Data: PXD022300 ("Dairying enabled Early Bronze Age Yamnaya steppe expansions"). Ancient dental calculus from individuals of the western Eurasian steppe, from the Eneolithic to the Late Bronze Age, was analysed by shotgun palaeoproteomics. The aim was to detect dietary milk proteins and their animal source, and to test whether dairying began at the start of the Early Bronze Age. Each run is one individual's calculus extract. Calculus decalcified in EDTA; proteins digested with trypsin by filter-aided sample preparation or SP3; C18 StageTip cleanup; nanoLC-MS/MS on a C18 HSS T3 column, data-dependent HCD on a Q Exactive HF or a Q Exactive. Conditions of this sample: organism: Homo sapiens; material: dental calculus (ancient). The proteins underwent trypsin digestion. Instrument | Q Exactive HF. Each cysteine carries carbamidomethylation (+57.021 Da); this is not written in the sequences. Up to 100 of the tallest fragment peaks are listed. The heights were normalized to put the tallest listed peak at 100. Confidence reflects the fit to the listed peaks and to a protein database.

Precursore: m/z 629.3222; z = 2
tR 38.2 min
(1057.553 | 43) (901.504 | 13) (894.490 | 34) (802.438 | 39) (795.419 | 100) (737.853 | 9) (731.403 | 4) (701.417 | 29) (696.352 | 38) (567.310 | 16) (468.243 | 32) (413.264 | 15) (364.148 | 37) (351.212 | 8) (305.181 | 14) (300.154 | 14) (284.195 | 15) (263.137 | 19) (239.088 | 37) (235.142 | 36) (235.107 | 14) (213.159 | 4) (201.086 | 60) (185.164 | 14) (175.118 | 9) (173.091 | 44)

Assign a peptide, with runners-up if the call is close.
AEYVVEVYGTK, probability 99%

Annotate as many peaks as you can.
y3 = 305.181 | y4 = 468.243 | y5 = 567.310 | y6 = 696.352 | y7 = 795.419 | y8 = 894.490 | y9 = 1057.553 | b2 = 201.086 | b3 = 364.148 | a2 = 173.091 | int YV-CO = 235.142 | int YV = 263.137

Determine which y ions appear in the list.
y3, y4, y5, y6, y7, y8 and y9.

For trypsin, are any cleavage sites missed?
Missed sites: 0.

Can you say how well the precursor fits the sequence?
The theoretical m/z is 629.3217, which gives an error of +0.8 ppm.

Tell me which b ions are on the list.
b2 and b3.